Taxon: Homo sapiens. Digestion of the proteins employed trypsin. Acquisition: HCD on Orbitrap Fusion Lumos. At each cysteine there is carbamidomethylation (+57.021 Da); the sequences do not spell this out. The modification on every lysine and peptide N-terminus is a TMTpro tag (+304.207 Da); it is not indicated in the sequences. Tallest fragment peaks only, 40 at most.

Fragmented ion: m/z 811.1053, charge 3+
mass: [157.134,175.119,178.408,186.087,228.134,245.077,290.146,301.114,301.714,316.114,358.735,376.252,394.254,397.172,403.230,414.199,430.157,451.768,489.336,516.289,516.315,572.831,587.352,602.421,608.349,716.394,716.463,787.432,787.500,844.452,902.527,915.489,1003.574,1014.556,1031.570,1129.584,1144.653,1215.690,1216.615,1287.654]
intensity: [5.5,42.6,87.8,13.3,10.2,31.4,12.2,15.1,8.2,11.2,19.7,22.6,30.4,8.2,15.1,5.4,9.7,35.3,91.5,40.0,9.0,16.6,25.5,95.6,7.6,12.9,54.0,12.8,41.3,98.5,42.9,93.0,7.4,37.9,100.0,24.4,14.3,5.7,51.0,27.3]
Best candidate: ALINADELASDVAGAEALLDR - almost certain, 99%
PTMs: only the fixed ones | Chemical formula: C98[13C]7H176N26[15N]2O37 | Error: +0.6 ppm | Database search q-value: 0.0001 | Residues the ladder does not order: none
Labelled peaks: 175.119 (y1); 186.087 (internal-NA); 228.134 (internal-IN); 245.077 (internal-DE); 290.146 (y2); 301.114 (internal-NAD); 316.114 (internal-ADE); 376.252 (b1); 403.230 (y3); 414.199 (internal-INAD); 430.157 (internal-NADE); 489.336 (b2); 516.315 (y4); 587.352 (y5); 602.421 (b3); 716.394 (y6); 716.463 (b4); 787.432 (y7); 787.500 (b5); 844.452 (y8); 902.527 (b6); 915.489 (y9); 1003.574 (a7); 1014.556 (y10); 1031.570 (b7); 1129.584 (y11); 1144.653 (b8); 1215.690 (b9); 1216.615 (y12); 1287.654 (y13)